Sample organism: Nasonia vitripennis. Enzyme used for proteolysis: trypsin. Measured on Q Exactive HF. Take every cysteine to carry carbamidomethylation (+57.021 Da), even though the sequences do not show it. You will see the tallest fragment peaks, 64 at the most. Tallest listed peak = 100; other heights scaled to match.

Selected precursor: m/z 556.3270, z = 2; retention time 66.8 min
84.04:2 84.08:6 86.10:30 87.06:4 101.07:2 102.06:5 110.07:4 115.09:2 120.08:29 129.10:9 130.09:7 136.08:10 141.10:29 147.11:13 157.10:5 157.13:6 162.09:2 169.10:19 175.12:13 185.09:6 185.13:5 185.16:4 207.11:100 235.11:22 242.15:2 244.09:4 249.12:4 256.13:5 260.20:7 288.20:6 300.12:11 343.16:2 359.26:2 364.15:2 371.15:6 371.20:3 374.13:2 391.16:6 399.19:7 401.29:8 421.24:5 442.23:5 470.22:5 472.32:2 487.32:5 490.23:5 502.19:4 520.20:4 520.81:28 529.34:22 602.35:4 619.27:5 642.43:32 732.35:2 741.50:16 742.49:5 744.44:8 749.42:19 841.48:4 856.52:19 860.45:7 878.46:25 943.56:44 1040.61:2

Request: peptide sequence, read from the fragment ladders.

The 2+ precursor at m/z 556.3270 corresponds to a neutral mass of 1110.639 Da.

The y-ion series, read from the C-terminus, with a start of 19.018 (water plus a proton):
y1 175.12: +156.10 = R
y2 288.20: +113.08 = L/I
y3 401.29: +113.09 = L/I
y4 529.34: +128.05 = Q
y5 642.43: +113.09 = L/I
y6 741.50: +99.07 = V
y7 856.52: +115.02 = D
y8 943.56: +87.04 = S
y9 1040.61: +97.05 = P
The whole peptide (MH+) lies 71.04 above the last y ion, matching A

b series, reading in from the N-terminus, initial value a proton (1.007):
b2 169.10: +168.09 = tentatively A + P, order unknown
b3 256.13: +87.03 = S
b4 371.15: +115.02 = D
b5 470.22: +99.07 = V

matched_peptide = APSDVIQILR; calculated_mass = 1110.640 Da. The steps do not tell L from I, so the letters chosen there are not shown by the ladders.

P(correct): 0.99
Fragment assignments: Imm-Q-NH3 (84.04), Imm-L/I (86.10), Imm-Q (101.07), a2 (141.10), int(PS-CO) (157.10), b2 (169.10), y1 (175.12), int(PS) (185.09), int(IQ) (242.15), b3 (256.13), y2 (288.20), int(PSD) (300.12), a4 (343.16), b4 (371.15), int(PSDV) (399.19), y3 (401.29), a5 (442.23), b5 (470.22), y9++ (520.81), y4 (529.34), y5 (642.43), y6 (741.50), y7 (856.52), y8 (943.56), y9 (1040.61)
Probable second peptide in the scan: SFEFDQVIK (2+, m/z 556.78): y1 (147.11), b2 (235.11), y2 (260.20), y3 (359.26), b3 (364.15), y4 (487.32), y5 (602.35), y6 (749.42), y7 (878.46)